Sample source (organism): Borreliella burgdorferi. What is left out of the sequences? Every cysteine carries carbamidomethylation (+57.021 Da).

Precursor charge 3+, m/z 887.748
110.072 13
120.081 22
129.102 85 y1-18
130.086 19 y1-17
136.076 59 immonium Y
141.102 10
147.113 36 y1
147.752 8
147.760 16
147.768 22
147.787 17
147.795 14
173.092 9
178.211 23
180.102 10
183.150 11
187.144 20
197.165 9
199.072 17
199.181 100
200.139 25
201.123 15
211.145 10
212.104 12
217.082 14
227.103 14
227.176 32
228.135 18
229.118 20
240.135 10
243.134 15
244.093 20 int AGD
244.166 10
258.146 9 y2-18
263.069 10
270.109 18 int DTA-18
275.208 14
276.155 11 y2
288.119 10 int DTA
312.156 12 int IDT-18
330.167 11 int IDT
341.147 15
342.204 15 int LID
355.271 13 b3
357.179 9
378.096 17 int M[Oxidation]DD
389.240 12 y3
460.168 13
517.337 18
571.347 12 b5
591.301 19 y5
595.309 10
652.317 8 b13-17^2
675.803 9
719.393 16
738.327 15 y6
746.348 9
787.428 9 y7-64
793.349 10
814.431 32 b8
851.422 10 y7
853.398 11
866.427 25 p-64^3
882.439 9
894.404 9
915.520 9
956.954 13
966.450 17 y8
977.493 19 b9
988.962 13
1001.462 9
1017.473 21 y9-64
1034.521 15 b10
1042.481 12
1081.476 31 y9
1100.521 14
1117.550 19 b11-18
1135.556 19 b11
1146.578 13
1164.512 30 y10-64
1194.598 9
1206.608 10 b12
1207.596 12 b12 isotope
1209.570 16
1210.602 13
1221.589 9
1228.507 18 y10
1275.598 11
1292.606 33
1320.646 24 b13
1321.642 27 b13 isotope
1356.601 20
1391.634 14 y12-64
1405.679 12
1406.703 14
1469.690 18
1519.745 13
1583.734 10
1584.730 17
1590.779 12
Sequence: KLIDTAGDYGTANIM[Oxidation]DDIM[Oxidation]SDLEK (prob. 99%)
Modifications: oxidation on M15 and oxidation on M19; Formula: C111H181N27O44S2; Monoisotopic mass: 2660.2197 Da; Residues the ladder does not order: K1-I3, D4-T5, A6-D8, S20-D21